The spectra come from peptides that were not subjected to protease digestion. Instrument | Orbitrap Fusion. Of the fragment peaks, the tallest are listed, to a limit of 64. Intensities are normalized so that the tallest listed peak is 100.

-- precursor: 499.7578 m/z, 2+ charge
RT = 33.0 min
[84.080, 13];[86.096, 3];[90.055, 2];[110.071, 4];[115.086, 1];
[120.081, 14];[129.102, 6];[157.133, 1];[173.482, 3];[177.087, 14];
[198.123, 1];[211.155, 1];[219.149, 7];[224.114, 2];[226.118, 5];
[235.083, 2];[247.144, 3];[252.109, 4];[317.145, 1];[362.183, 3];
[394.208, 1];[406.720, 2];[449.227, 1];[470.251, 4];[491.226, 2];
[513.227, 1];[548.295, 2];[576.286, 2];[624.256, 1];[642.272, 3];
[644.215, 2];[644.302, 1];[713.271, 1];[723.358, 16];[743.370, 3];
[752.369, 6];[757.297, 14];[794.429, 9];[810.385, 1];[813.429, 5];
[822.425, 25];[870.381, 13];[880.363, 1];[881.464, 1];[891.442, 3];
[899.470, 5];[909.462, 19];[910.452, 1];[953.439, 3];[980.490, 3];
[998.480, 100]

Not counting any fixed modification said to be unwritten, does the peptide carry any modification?
No, there is none to report.

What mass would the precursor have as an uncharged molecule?
It comes to 997.501 Da, via (m/z − 1.00728) × 2.

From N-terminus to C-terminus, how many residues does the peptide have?
Number of residues: 9.

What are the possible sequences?
1) FVNHPQVSA 95%

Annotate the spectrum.
ion	m/z
y1	90.055
imm H	110.071
imm F	120.081
y2	177.087
a2	219.149
b2	247.144
b6^2	362.183
b6	723.358
y7	752.369
a7	794.429
b7	822.425
a8	881.464
b8-18	891.442
b8	909.462

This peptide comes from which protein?
Protein SET (SET, Q01105), residues 99 to 107.